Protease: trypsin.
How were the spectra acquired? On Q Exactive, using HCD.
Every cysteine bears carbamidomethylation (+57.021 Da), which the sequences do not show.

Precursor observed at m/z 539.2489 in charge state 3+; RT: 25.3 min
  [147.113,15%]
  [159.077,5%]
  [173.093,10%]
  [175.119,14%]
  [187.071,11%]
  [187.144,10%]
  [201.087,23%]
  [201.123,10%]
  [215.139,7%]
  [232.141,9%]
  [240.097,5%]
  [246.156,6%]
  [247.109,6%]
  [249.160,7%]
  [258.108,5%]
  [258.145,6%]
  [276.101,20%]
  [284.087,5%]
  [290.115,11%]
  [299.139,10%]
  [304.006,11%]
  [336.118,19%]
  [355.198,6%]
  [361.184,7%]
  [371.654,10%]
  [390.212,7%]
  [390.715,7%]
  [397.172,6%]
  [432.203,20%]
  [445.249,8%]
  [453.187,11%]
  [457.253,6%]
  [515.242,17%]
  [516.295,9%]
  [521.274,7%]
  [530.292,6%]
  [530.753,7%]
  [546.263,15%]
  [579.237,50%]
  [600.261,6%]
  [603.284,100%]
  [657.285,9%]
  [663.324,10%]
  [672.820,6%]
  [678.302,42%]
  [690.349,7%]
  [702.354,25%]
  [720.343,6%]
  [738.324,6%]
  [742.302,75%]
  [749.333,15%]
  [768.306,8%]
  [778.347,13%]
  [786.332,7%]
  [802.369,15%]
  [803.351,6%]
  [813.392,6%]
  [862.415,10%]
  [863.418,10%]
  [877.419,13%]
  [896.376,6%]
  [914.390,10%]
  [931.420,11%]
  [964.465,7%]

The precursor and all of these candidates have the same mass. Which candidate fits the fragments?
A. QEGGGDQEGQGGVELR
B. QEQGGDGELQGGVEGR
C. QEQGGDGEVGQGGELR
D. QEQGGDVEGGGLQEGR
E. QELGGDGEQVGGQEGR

It's E: QELGGDGEQVGGQEGR.

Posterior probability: 99%
Labelled peaks: [(175.119, "y1 +R"), (232.141, "y2 +G"), (361.184, "y3 +E"), (546.263, "y5 +GQ"), (603.284, "y6 +G"), (702.354, "y7 +V"), (258.108, "b2 +QE"), (600.261, "b6"), (657.285, "b7 +G"), (786.332, "b8 +E"), (914.390, "b9 +Q"), (813.392, "y8-NH3"), (240.097, "b2-H2O"), (896.376, "b9-H2O")]